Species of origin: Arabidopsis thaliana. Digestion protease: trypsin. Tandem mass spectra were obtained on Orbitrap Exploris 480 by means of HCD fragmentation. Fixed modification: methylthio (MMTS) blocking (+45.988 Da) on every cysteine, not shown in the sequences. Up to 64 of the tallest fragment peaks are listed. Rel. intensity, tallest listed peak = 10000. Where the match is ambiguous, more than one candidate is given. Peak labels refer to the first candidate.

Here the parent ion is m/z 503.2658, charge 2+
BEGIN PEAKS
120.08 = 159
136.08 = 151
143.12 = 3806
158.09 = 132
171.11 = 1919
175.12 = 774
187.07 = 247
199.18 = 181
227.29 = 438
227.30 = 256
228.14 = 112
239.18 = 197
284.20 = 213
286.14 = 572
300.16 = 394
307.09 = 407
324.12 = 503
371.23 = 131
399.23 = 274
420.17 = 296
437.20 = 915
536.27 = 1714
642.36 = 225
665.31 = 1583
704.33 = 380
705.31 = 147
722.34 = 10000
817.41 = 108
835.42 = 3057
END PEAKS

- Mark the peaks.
  175.12 = y1 +R | 324.12 = y2 +C | 437.20 = y3 +I | 536.27 = y4 +V | 665.31 = y5 +E | 722.34 = y6 +G | 835.42 = y7 +I | 171.11 = b2 +GL | 284.20 = b3 +I | 158.09 = y1-NH3 | 307.09 = y2-NH3 | 420.17 = y3-NH3 | 704.33 = y6-H2O | 705.31 = y6-NH3 | 817.41 = y7-H2O | 143.12 = a2 | 187.07 = GE internal | 286.14 = GEV internal | 300.16 = IGE internal | 399.23 = IGEV internal

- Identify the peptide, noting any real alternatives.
  1. GLIGEVICR, 99%

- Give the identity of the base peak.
  The ion observed at m/z 722.34 is y6. It represents the last 6 residues (GEVICR), charge 1+.

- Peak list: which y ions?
  y1, y2, y3, y4, y5, y6 and y7.

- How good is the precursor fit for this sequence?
  theoretical_mz=503.2646; error=+2.3 ppm.

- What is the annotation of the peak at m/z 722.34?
  The ion at m/z 722.34 is y6, corresponding to the last 6 residues (GEVICR), charge 1+.